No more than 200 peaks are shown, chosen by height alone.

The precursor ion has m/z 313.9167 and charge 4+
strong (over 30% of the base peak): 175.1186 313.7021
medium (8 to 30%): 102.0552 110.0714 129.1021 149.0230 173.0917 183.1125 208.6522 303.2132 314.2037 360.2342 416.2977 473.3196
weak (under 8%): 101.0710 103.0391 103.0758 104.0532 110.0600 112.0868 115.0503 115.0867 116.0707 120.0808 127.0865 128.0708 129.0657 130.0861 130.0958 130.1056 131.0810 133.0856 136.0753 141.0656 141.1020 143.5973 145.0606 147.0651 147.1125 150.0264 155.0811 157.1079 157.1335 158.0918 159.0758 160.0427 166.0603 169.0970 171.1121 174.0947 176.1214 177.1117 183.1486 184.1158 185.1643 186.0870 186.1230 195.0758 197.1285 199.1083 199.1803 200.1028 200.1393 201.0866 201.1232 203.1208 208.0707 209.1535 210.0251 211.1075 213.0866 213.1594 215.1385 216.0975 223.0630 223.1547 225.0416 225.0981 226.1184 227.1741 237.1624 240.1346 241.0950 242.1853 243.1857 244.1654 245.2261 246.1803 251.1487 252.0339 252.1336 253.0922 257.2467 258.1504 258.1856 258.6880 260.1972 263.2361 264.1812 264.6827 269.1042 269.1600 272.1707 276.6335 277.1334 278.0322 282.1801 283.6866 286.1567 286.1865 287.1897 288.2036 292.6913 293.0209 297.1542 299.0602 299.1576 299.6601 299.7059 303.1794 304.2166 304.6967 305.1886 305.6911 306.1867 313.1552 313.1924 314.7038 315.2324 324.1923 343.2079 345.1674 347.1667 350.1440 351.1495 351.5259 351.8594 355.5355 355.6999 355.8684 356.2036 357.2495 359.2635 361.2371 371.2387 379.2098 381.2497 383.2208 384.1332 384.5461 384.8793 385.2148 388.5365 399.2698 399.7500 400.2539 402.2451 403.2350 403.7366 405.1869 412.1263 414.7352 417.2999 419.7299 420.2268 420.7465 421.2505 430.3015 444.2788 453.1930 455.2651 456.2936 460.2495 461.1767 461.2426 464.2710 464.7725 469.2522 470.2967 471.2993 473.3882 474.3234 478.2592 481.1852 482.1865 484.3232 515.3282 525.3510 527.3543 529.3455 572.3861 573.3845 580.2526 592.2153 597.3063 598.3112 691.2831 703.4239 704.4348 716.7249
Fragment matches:
m/z 175.1186: y1 +R
m/z 303.2132: y2 +K
m/z 360.2342: y3 +G
m/z 473.3196: y4 +L
m/z 237.1624: y4^2
m/z 572.3861: y5 +V
m/z 703.4239: y6 +M
m/z 420.7465: y7^2 +H
m/z 478.2592: y8^2 +D
m/z 351.5259: y9^3 +P
m/z 201.0866: b2 +AE
m/z 157.1079: y1-H2O
m/z 158.0918: y1-NH3
m/z 286.1865: y2-NH3
m/z 143.5973: y2-NH3^2
m/z 343.2079: y3-NH3
m/z 456.2936: y4-NH3
m/z 469.2522: y8-H2O^2
m/z 173.0917: a2
m/z 350.1440: internal PDH
m/z 384.1332: internal DHM
m/z 481.1852: internal PDHM
m/z 580.2526: internal PDHMV
m/z 102.0552: Imm-E
m/z 104.0532: Imm-M
m/z 110.0714: Imm-H
m/z 112.0868: Imm-R-NH3
m/z 174.0947: a2 M+1
m/z 176.1214: y1 M+1
m/z 287.1897: y2-NH3 M+1
m/z 304.2166: y2 M+1
m/z 351.1495: internal PDH M+1
m/z 351.8594: y9^3 M+1
m/z 361.2371: y3 M+1
m/z 421.2505: y7^2 M+1
m/z 474.3234: y4 M+1
m/z 482.1865: internal PDHM M+1
m/z 573.3845: y5 M+1
Best candidate: AEPDHMVLGKR (prob. 0.99)
Molecular formula: C53H89N17O16S | Matched intensity: 27% | Protein: Isoleucine--tRNA ligase, cytoplasmic (IARS1, P41252) | Location: 894-904 | Residues the ladder does not order: A1-E2

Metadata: Taxon: Homo sapiens. Conditions of this sample: material: ejaculated spermatozoa. Digestion: trypsin. Fragmentation method: HCD.